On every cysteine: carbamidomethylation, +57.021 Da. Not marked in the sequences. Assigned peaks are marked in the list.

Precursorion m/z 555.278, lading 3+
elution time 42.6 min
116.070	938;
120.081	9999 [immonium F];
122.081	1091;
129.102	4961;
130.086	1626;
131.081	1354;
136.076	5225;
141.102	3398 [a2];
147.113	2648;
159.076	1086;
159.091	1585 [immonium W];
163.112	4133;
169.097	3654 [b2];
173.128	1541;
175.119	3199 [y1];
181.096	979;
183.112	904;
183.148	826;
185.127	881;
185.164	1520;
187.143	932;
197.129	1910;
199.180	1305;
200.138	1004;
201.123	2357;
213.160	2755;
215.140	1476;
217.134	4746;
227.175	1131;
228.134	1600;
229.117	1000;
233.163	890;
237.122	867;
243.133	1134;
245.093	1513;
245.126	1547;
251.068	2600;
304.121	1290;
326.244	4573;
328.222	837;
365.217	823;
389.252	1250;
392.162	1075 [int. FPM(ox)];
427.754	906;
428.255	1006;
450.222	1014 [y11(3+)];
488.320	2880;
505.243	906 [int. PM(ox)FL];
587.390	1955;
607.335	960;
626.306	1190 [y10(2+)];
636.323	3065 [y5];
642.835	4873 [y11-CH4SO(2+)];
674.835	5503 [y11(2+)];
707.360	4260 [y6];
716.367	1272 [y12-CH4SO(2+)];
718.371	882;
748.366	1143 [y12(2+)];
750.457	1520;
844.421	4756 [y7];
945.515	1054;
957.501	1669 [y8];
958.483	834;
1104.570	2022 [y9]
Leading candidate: APFPM(ox)FLHAGWFAR
Probability correct: 99%
Explained intensity: 41%
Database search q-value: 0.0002
Residues whose order the peaks leave open: A1-P2, G10-A13

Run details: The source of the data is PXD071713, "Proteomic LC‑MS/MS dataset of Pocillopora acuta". The sample is from Pocillopora acuta. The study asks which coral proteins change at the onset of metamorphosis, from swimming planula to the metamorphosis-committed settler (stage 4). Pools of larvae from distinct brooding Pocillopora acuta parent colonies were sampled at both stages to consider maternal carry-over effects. The sample: material: whole larvae (pool of 10); time: stage 4 settler. The protease here was trypsin. Fragmentation: HCD; instrument: Q Exactive HF.